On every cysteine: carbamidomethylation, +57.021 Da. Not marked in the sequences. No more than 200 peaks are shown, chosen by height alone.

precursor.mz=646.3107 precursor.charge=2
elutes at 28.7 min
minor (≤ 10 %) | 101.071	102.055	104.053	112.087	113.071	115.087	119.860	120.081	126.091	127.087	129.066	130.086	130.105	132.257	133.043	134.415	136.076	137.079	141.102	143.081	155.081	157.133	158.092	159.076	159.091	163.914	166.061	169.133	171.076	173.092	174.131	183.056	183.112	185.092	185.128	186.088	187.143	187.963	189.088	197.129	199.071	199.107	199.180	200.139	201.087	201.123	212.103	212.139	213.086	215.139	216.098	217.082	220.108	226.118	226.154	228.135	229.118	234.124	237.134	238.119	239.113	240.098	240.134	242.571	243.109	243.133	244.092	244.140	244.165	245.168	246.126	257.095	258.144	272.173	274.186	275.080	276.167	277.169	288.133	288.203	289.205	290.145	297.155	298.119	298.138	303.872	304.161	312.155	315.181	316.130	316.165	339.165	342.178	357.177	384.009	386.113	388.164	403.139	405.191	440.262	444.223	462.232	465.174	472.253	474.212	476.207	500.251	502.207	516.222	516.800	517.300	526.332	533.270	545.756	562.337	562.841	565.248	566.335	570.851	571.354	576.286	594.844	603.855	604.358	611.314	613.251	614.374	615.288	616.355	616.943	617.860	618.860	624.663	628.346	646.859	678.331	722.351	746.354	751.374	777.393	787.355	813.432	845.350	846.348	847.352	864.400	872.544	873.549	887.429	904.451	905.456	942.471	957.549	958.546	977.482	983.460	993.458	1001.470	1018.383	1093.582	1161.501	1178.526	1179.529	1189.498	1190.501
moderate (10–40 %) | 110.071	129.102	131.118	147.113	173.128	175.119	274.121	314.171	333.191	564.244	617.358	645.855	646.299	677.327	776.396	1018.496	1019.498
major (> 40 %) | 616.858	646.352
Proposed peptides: unknown
Neutral mass: 1290.607 Da

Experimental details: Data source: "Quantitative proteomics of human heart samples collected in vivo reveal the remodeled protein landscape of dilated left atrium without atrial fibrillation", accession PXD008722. The origin of the sample is Homo sapiens. Experimental condition: material: right atrium biopsy; clinical group: mitral valve regurgitation; fraction: 9. Protease for the digest: trypsin. The instrument in this experiment was Q Exactive; ions were fragmented by HCD.